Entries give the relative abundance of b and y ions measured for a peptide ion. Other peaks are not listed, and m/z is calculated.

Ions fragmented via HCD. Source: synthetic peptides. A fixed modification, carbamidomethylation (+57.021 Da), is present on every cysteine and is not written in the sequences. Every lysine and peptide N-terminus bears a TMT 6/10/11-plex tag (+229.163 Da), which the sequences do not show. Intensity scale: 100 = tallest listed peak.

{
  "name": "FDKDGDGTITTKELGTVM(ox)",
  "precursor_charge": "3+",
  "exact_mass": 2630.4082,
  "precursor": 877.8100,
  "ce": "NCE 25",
  "peaks": [[166.053,17,"y1"],[265.122,12,"y2"],[366.169,3,"y3"],[377.239,1,"b1"],[423.191,5,"y4"],[425.265,3,"b3++"],[482.779,60,"b4++"],[492.266,9,"b2"],[536.275,5,"y5"],[568.803,100,"b6++"],[597.314,3,"b7++"],[612.839,3,"y9++"],[647.838,10,"b8++"],[665.317,3,"y6"],[704.380,22,"b9++"],[754.904,9,"b10++"],[805.427,5,"b11++"],[805.929,1,"y13++"],[984.056,6,"b12++"],[1022.575,3,"y7"],[1048.578,9,"b13++"],[1070.582,8,"y16++"],[1105.120,13,"b14++"],[1133.630,8,"b15++"],[1184.154,5,"b16++"],[1224.671,8,"y9"],[1233.688,8,"b17++"],[1495.824,6,"y12"],[1667.872,3,"y14"]]
}

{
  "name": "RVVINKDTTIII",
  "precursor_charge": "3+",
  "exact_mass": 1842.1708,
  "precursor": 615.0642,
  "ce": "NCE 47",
  "peaks": [[132.102,15,"y1"],[193.639,9,"b1++"],[243.174,6,"b2++"],[245.186,12,"y2"],[292.708,4,"b3++"],[386.271,17,"b1"],[406.271,6,"b5++"],[485.340,4,"b2"],[584.408,7,"b3"],[584.900,6,"b6++"],[642.414,100,"b7++"],[692.937,17,"b8++"],[697.492,4,"b4"],[729.461,53,"y11++"],[743.461,16,"b9++"],[811.535,7,"b5"]]
}

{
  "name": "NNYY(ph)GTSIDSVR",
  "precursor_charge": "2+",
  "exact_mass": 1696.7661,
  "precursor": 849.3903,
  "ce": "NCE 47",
  "peaks": [[175.119,100,"y1"],[274.187,14,"y2"],[344.213,48,"b1"],[361.219,90,"y3"],[458.256,45,"b2"],[476.246,10,"y4"],[589.330,4,"y5"],[621.319,36,"b3"],[676.362,7,"y6"],[834.432,6,"y8"],[864.349,10,"b4"],[921.371,6,"b5"]]
}

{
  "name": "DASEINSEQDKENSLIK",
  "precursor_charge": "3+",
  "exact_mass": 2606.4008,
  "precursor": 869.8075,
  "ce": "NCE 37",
  "peaks": [[345.197,55,"b1"],[376.276,100,"y1"],[416.234,35,"b2"],[489.360,23,"y2"],[503.266,32,"b3"],[602.444,8,"y3"],[632.309,62,"b4"],[645.413,52,"y7++"],[689.476,10,"y4"],[702.927,4,"y8++"],[745.393,30,"b5"],[766.956,9,"y9++"],[803.519,12,"y5"],[859.436,17,"b6"],[874.993,9,"y11++"],[902.952,9,"b12++"],[932.015,6,"y12++"],[932.561,17,"y6"],[946.468,14,"b7"],[959.973,12,"b13++"],[988.557,7,"y13++"],[1003.489,17,"b14++"],[1060.031,7,"b15++"],[1075.510,14,"b8"],[1096.594,7,"y15++"],[1116.573,11,"b16++"],[1318.596,20,"b10"]]
}

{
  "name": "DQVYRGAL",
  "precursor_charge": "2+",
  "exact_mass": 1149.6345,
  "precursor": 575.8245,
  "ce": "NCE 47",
  "peaks": [[132.102,17,"y1"],[203.139,6,"y2"],[345.197,55,"b1"],[416.262,7,"y4"],[446.248,8,"b5++"],[473.256,100,"b2"],[572.324,63,"b3"],[579.325,7,"y5"],[678.393,5,"y6"],[735.387,17,"b4"],[806.452,22,"y7"]]
}

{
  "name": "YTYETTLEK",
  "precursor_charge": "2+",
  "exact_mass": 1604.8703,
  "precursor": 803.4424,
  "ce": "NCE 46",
  "peaks": [[376.276,65,"y1"],[393.234,100,"b1"],[494.281,67,"b2"],[505.318,21,"y2"],[618.402,14,"y3"],[657.345,29,"b3"],[719.450,9,"y4"],[786.387,50,"b4"],[820.498,7,"y5"],[887.435,15,"b5"],[988.482,9,"b6"]]
}

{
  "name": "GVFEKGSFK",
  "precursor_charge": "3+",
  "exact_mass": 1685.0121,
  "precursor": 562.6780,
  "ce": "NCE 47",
  "peaks": [[287.192,100,"b1"],[376.276,58,"y1"],[386.260,96,"b2"],[512.831,10,"y5++"],[523.344,27,"y2"],[533.328,45,"b3"],[538.829,6,"b6++"],[577.353,6,"y6++"],[582.345,7,"b7++"],[610.376,24,"y3"],[650.887,12,"y7++"],[662.371,49,"b4"],[667.398,62,"y4"],[1024.656,3,"y5"]]
}